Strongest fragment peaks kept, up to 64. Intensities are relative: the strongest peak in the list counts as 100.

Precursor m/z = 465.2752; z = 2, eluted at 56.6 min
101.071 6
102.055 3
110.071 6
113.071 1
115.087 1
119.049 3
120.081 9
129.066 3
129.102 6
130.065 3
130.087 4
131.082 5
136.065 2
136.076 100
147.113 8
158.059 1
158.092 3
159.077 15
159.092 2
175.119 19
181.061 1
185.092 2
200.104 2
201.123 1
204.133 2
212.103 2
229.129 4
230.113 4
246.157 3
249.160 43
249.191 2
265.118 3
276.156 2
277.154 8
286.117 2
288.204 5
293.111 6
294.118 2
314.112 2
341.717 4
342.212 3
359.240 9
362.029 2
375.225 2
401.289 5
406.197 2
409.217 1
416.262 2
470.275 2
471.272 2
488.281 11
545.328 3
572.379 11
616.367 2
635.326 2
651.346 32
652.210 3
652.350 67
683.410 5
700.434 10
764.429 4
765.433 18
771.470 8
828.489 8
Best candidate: TGALE[+57.0215]LLR
Posterior probability: 0.75
Measured neutral mass: 928.536 Da
Fragment annotation: a2 (131.082) | y1-NH3 (158.092) | b2 (159.077) | y1 (175.119) | b3-H2O (212.103) | b3 (230.113) | y2 (288.204) | y5-H2O++ (341.717) | y5-NH3++ (342.212) | y3 (401.289) | y5-NH3 (683.410) | y5 (700.434) | y6 (771.470) | y7 (828.489)

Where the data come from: Biological source: Homo sapiens. The protein sample was treated with trypsin for digestion. The peptide ions were fragmented by HCD.